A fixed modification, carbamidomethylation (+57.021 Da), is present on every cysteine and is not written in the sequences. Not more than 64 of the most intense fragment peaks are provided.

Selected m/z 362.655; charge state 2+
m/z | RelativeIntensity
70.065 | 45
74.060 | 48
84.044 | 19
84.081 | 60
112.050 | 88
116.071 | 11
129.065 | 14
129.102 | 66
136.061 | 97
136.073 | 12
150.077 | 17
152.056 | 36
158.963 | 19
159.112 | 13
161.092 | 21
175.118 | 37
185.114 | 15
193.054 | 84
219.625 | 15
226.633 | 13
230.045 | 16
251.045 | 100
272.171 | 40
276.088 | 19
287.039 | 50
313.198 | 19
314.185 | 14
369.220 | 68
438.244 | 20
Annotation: -
Candidate: not identified

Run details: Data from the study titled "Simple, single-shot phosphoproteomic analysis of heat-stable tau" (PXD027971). Species listed for the study: Macaca mulatta and Rattus norvegicus. Sample details: material: dorsolateral prefrontal cortex; time: 15.5 years of age; age group: young; extract: heat-stable fraction, TiO2 phosphopeptide enrichment. The digesting enzyme was trypsin. Measurements were performed with Q Exactive as the instrument.